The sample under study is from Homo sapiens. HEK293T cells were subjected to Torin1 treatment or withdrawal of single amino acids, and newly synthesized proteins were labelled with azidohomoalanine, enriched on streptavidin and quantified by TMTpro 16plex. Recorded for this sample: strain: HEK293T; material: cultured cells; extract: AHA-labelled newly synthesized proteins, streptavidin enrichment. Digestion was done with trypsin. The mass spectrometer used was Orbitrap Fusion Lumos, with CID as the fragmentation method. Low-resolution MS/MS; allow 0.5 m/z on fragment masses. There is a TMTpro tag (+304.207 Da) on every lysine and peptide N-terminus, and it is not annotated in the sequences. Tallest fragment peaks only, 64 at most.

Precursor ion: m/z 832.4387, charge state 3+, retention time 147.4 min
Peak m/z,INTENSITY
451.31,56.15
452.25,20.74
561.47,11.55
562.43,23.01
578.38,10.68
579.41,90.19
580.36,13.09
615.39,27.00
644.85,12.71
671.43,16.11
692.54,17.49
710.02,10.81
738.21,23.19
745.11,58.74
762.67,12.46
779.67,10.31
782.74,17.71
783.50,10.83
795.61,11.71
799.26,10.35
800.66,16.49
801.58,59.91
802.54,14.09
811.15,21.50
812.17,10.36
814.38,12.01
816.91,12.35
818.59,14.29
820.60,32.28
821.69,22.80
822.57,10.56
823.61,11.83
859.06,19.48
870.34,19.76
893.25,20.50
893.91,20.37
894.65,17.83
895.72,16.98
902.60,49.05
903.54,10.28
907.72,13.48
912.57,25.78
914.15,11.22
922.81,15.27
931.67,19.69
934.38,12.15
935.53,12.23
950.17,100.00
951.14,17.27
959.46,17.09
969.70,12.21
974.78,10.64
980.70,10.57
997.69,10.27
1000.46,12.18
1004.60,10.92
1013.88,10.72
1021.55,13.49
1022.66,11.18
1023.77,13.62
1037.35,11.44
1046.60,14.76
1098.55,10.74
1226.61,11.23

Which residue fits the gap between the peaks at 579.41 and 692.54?
Observed 113.13, residue mass 113.08, matched to leucine or isoleucine (L/I).

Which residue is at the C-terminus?
The residue is lysine (K).

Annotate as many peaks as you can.
b13-H2O++ 950.17, y2 579.41, b10++ 801.58, b9++ 745.11, y1 451.31, b12++ 902.60, b2 615.39, b5 912.57, y2-NH3 562.43, b11++ 859.06, y5 894.65, y3 692.54, b8++ 671.43, y2 13C 580.36, b7 1226.61, b6 1098.55, y4 779.67

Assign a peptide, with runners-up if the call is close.
FYPAEWQDFLDSLQK
Estimated confidence: 0.99

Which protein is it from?
Nucleolar protein 16 (NOP16, Q9Y3C1), residues 158 to 172.

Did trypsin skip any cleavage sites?
Missed sites: 0.